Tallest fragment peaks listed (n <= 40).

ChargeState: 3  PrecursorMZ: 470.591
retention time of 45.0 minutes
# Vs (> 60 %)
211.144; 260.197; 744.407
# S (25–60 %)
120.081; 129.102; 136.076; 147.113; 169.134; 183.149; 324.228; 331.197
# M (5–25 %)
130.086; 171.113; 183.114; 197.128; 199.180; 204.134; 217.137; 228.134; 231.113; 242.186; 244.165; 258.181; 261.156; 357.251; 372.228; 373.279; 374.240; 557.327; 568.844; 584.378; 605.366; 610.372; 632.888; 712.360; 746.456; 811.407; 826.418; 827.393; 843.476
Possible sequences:
#1 MILGAISDIHSPR (weak, 60%)
Precursor neutral mass: 1408.751 Da
Identified fragments: 217.137 is a2, 811.407 is y7

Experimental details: Recorded for this sample: organism: Metallosphaera javensis and Candidatus Micrarchaeota ARM-1; material: whole cells; treatment: co-culture with symbiont ARM-1. The protease here was trypsin. Acquisition: HCD on Orbitrap Exploris 480.